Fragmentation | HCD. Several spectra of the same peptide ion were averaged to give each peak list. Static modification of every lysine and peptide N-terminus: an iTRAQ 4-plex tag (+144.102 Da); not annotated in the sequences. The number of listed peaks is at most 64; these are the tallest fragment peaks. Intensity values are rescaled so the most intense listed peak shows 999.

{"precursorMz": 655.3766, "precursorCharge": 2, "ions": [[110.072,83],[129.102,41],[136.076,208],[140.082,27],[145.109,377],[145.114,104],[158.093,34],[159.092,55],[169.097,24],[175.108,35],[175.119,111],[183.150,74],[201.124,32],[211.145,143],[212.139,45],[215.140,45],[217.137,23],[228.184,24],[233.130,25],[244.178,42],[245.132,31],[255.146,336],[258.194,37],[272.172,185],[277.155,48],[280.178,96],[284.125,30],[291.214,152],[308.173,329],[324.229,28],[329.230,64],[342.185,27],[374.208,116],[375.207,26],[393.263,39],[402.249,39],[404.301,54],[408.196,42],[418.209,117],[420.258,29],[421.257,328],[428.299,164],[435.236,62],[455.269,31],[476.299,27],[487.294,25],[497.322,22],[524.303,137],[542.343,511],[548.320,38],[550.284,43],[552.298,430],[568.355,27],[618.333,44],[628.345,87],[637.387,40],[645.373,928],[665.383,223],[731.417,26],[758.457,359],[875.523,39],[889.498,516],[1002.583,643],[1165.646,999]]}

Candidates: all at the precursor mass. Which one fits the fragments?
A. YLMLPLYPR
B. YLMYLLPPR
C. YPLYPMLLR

Option A.

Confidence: 99%
Fragment annotation:
y1: 175.119
y2: 272.172
y3: 435.236
y4: 548.320
y5: 645.373
y6: 758.457
y7: 889.498
y8: 1002.583
b1: 308.173
b2: 421.257
b3: 552.298
b4: 665.383
b6: 875.523
y1-NH3: 158.093
y2-NH3: 255.146
y3-NH3: 418.209
y5-NH3: 628.345
a1: 280.178
a2: 393.263
a3: 524.303
a4: 637.387
internal-LP-CO: 183.150
internal-LP: 211.145
internal-LM-CO: 217.137
internal-LM: 245.132
internal-LY: 277.155
internal-LPL: 324.229
internal-MLP: 342.185
internal-PLY: 374.208
internal-LMLP: 455.269
internal-LPLY: 487.294
imm Y: 136.076
tag ion: 145.109
internal-PLY M+1: 375.207